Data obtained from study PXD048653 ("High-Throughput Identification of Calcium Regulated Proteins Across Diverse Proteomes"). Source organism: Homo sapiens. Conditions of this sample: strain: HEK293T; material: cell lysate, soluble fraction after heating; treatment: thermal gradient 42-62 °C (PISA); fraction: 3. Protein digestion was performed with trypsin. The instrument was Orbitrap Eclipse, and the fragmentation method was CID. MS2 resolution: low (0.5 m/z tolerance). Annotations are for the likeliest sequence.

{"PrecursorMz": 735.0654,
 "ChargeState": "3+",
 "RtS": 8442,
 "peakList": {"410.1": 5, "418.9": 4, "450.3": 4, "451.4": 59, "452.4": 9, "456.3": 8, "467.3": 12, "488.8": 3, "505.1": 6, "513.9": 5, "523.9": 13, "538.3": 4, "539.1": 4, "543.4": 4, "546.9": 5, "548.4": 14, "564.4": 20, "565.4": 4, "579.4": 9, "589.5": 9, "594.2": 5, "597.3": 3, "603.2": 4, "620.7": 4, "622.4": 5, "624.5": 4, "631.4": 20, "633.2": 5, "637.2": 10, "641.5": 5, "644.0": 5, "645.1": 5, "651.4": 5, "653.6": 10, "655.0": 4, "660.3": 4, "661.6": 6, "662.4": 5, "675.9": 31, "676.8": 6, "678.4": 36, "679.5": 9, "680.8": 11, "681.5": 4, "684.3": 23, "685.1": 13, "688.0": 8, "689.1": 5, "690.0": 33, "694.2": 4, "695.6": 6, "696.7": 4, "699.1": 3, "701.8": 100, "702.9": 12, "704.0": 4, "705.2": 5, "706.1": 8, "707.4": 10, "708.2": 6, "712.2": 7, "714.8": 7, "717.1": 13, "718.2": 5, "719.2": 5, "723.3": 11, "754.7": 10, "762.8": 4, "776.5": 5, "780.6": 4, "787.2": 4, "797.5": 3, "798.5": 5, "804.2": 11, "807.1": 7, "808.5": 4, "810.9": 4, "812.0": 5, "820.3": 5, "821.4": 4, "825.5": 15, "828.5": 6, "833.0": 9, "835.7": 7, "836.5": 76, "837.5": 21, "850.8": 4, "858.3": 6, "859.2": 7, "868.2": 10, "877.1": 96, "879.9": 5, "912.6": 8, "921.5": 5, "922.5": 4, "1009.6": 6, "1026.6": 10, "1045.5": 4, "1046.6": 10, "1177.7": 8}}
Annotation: y1 +K(+304.21) (451.4); y2 +L (564.4); y3 +N (678.4); y4 +F (825.5); y6 +NS (1026.6); y7^2 +M (579.4); y9^2 +PL (684.3); y14^2 (921.5); b5 (723.3); b6 +L (836.5); b7^2 +P (467.3); b8 +L (1046.6); b8^2 (523.9); b9 +M (1177.7); b9^2 (589.5); b11^2 +NS (690.0); b14^2 +FNL (877.1); y6-17 (1009.6); b11-18^2 (680.8); y1+i (452.4); y2+i (565.4); y3+i (679.5); b6+i (837.5)
Proposed peptide: (+304.21)-GGSC(+57.02)GLPLMNSFNLK(+304.21)
Est. probability: 99%
Modifications: a TMTpro tag on the N-terminus, carbamidomethylation on C4 and a TMTpro tag on K15
Elemental formula: C84[13C]14H161N21[15N]4O27S2
Error: -1.9 ppm
Share of listed intensity explained: 46%
Bond coverage: 10 of 14
Taxon: Homo sapiens